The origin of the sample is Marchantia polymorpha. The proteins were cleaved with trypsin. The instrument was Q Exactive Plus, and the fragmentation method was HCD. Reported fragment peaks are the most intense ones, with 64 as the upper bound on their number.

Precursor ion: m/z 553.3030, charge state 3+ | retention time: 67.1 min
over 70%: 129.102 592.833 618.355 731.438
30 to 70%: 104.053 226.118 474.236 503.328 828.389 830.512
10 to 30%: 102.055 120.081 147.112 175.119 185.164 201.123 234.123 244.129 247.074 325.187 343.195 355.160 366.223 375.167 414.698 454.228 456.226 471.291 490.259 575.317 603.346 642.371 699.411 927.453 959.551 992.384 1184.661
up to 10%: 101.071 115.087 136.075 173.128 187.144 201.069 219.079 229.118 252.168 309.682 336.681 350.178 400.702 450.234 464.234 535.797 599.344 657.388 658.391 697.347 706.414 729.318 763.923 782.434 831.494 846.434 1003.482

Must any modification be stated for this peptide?
No modifications to list.

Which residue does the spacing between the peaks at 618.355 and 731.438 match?
gap=113.083; residue=leucine or isoleucine (L/I); residue mass=113.084

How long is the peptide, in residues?
Length: 14 residues.

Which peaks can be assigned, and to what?
y5	618.36
y6	731.44
y10^2	592.83
y1-H2O	129.10
M immonium	104.05
y4	503.33
b4	474.24
internal PQ	226.12
b7	828.39
y7	830.51
b7^2	414.70
y10	1184.66
y8	959.55
internal PQE	355.16
internal VPQE	454.23
internal DK	244.13
y6^2	366.22
y1	147.11
E immonium	102.06
y11^2	642.37
internal DKV	343.20
b8	927.45
internal SI	201.12
b4-H2O	456.23
b2	247.07
b3	375.17
internal VPQ	325.19
Q immonium	101.07
internal SI-CO	173.13
b8^2	464.23
y5^2	309.68
y9-NH3^2	535.80
a2	219.08
internal EV	229.12
y4^2	252.17
y13^2	763.92
y12^2	706.41
b6^2	350.18

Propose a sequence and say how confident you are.
MDKVPQEVIDSIRK
Estimated confidence: 0.99
Close rivals: -